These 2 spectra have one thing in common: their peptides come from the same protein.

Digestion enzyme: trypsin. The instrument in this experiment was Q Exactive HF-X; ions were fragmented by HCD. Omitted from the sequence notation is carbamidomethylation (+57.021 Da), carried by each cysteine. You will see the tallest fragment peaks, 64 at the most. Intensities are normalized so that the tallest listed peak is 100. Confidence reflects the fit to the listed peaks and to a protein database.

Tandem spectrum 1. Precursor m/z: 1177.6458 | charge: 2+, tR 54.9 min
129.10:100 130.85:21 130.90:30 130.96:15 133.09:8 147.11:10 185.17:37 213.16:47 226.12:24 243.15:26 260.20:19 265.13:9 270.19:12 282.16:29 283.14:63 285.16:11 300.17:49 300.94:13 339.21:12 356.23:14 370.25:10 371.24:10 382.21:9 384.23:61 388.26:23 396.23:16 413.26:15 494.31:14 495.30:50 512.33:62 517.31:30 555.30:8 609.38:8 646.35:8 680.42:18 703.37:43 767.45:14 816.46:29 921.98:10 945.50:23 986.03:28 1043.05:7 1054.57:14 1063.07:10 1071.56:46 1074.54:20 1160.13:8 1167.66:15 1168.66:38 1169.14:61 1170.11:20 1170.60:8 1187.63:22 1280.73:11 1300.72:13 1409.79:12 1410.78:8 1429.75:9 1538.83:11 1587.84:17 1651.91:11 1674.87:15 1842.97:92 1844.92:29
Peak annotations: 129.10 y1-H2O, 147.11 y1, 185.17 a2, 213.16 b2, 243.15 int NK, 260.20 y2, 270.19 b3, 285.16 int IGN, 300.17 int GNK, 356.23 a4, 370.25 y3-H2O, 371.24 y3-NH3, 384.23 b4, 388.26 y3, 413.26 int IGNK, 494.31 b5-H2O, 495.30 b5-NH3, 512.33 b5, 517.31 y4, 609.38 b6, 646.35 y5, 680.42 b7, 703.37 y6, 767.45 b8, 816.46 y7, 921.98 y17^2, 945.50 y8, 986.03 y18^2, 1043.05 y19^2, 1054.57 b11, 1071.56 y20^2, 1074.54 y9, 1167.66 b12, 1169.14 precursor-NH3^2, 1170.60 y10-NH3, 1187.63 y10, 1280.73 b13, 1300.72 y11, 1409.79 b14, 1429.75 y12, 1538.83 b15, 1587.84 y14, 1651.91 b16, 1674.87 y15, 1842.97 y17
Best candidate: VIGNKPASGTEILEELGEEQLK (99%)

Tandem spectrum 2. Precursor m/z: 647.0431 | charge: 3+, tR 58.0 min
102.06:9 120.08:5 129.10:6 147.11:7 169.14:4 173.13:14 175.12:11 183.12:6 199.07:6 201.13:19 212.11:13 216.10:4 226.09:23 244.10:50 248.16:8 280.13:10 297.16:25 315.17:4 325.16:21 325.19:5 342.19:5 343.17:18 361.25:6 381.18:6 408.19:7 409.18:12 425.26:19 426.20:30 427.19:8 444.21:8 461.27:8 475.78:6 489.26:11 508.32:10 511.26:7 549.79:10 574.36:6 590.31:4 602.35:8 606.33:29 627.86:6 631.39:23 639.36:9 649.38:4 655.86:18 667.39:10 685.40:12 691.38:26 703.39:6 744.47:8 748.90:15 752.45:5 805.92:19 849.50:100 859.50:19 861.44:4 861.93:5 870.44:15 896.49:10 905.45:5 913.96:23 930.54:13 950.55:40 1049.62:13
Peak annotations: 102.06 a1, 129.10 y1-H2O, 147.11 y1, 297.16 b3-H2O, 315.17 b3, 461.27 y4, 574.36 y5, 627.86 y12^2, 631.39 y6, 667.39 b7-H2O, 685.40 b7, 744.47 y7, 859.50 y8, 896.49 b9, 930.54 y9
Best candidate: EKGGLTVPNLADLGLSNIK (99%)

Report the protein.
Phosphopentomutase (deoB, A0A1D2KBN2, Brochothrix thermosphacta).

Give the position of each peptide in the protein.
EKGGLTVPNLADLGLSNIK (41-59), VIGNKPASGTEILEELGEEQLK (125-146).

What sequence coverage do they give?
In residues: 41 of 394, or 10%.